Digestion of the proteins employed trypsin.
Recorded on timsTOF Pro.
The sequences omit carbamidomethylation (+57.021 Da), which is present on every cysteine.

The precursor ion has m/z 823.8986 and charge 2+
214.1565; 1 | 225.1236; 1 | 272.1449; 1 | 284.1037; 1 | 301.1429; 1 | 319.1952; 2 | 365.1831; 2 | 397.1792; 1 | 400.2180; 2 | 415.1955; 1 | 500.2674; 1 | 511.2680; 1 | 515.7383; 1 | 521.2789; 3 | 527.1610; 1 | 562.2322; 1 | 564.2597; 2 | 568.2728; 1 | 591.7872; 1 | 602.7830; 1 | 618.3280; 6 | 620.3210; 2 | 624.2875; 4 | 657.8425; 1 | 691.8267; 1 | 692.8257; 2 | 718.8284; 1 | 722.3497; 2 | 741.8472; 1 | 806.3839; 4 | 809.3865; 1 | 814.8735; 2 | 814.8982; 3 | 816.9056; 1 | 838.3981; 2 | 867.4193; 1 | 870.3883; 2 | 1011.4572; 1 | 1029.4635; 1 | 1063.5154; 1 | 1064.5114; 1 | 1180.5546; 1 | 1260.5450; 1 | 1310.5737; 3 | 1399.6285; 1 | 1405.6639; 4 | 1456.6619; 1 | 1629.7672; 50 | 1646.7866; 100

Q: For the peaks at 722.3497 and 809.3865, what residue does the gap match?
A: The peaks are 87.0368 apart, matching serine (S) with residue mass 87.0320.

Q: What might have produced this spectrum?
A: QISAGAGHSGYPAMATK [almost certain]

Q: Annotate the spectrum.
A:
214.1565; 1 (a2) | 225.1236; 1 (b2-17) | 272.1449; 1 (n/a) | 284.1037; 1 (n/a) | 301.1429; 1 (n/a) | 319.1952; 2 (y3) | 365.1831; 2 (n/a) | 397.1792; 1 (n/a) | 400.2180; 2 (b4) | 415.1955; 1 (n/a) | 500.2674; 1 (n/a) | 511.2680; 1 (n/a) | 515.7383; 1 (n/a) | 521.2789; 3 (y5) | 527.1610; 1 (n/a) | 562.2322; 1 (n/a) | 564.2597; 2 (n/a) | 568.2728; 1 (b7-17) | 591.7872; 1 (n/a) | 602.7830; 1 (n/a) | 618.3280; 6 (y6) | 620.3210; 2 (n/a) | 624.2875; 4 (y13^2+) | 657.8425; 1 (n/a) | 691.8267; 1 (n/a) | 692.8257; 2 (n/a) | 718.8284; 1 (n/a) | 722.3497; 2 (b8) | 741.8472; 1 (b16-18^2+) | 806.3839; 4 (n/a) | 809.3865; 1 (b9) | 814.8735; 2 (n/a) | 814.8982; 3 (parent-18^2+) | 816.9056; 1 (n/a) | 838.3981; 2 (y8) | 867.4193; 1 (n/a) | 870.3883; 2 (n/a) | 1011.4572; 1 (b11-18) | 1029.4635; 1 (b11) | 1063.5154; 1 (n/a) | 1064.5114; 1 (n/a) | 1180.5546; 1 (b13-17) | 1260.5450; 1 (n/a) | 1310.5737; 3 (b14-18) | 1399.6285; 1 (b15) | 1405.6639; 4 (y15) | 1456.6619; 1 (n/a) | 1629.7672; 50 (n/a) | 1646.7866; 100 (parent)

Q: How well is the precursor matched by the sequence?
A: The m/z calculates to 823.9014, so the error is -3.4 ppm.

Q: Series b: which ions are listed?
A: b4, b8, b9, b11 and b15.